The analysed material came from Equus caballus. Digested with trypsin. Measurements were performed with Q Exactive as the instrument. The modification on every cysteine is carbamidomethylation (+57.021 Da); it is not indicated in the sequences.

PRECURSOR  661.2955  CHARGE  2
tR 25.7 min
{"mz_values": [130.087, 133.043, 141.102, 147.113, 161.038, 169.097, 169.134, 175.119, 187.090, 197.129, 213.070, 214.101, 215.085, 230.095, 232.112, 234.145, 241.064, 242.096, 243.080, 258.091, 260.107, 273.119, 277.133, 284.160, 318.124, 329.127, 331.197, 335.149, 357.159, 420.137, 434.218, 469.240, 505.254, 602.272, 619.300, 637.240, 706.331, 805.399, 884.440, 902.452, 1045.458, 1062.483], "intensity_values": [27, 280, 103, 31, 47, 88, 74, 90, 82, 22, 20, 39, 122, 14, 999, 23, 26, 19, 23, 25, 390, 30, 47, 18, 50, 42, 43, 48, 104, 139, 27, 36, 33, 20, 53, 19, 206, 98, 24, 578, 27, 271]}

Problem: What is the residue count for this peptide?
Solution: 11 residues.

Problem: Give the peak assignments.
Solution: [(175.119, "y1"), (335.149, "y2"), (434.218, "y3"), (505.254, "y4"), (619.300, "y5"), (706.331, "y6"), (805.399, "y7"), (902.452, "y8"), (1062.483, "y9"), (260.107, "b2"), (420.137, "b3"), (318.124, "y2-NH3"), (602.272, "y5-NH3"), (884.440, "y8-H2O"), (1045.458, "y9-NH3"), (242.096, "b2-H2O"), (133.043, "a1"), (232.112, "a2"), (169.134, "int. PV-CO"), (197.129, "int. PV"), (230.095, "int. CP-CO"), (258.091, "int. CP"), (273.119, "int. SNA"), (284.160, "int. PVS"), (357.159, "int. VCP"), (469.240, "int. PVSNA")]

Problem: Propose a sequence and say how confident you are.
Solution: {"CVCPVSNAVCR": "confident"}

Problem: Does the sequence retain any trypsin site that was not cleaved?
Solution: No, none.

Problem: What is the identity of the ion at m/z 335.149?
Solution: The ion at m/z 335.149 is y2, corresponding to the last 2 residues (CR), charge 1+.